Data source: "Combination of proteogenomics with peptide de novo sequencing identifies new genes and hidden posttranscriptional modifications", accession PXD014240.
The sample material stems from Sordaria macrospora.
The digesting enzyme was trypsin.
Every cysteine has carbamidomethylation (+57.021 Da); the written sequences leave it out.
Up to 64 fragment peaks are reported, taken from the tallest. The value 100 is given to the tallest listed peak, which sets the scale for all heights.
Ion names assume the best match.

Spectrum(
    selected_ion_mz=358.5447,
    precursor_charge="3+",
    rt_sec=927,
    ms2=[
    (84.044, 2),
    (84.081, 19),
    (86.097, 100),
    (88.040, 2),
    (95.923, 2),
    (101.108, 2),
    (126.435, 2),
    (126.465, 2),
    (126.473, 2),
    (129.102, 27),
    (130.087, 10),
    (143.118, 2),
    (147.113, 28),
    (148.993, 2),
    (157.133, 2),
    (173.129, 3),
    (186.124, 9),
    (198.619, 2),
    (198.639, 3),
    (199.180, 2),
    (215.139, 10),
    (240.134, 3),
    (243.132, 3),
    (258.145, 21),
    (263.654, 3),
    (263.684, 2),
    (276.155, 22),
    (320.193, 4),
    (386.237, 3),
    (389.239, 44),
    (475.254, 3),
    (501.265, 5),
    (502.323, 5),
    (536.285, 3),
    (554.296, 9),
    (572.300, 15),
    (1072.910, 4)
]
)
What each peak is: [(86.097, "imm L/I"), (389.239, "y3"), (147.113, "y1"), (129.102, "y1-H2O"), (276.155, "y2"), (258.145, "y2-H2O"), (84.081, "imm K-NH3"), (572.300, "b6"), (130.087, "y1-NH3"), (215.139, "internal IE-CO"), (186.124, "b2"), (554.296, "b6-H2O"), (501.265, "b5"), (502.323, "y4"), (386.237, "b4"), (243.132, "internal IE"), (88.040, "imm D"), (84.044, "imm E-H2O"), (101.108, "imm K")]
Candidate: GKTVDAIIEK (0.99)
PTMs: none
Elemental formula: C47H84N12O16
Mass error: -0.5 ppm
Cleavages seen: 7 of 9
Source protein: Probable endonuclease LCL3 (SMACR_05033, A0A8S9A2R0)
Species: Sordaria macrospora
Measured neutral mass: 1072.612 Da
Order not fixed by the main ion series: G1-K2, T3-V4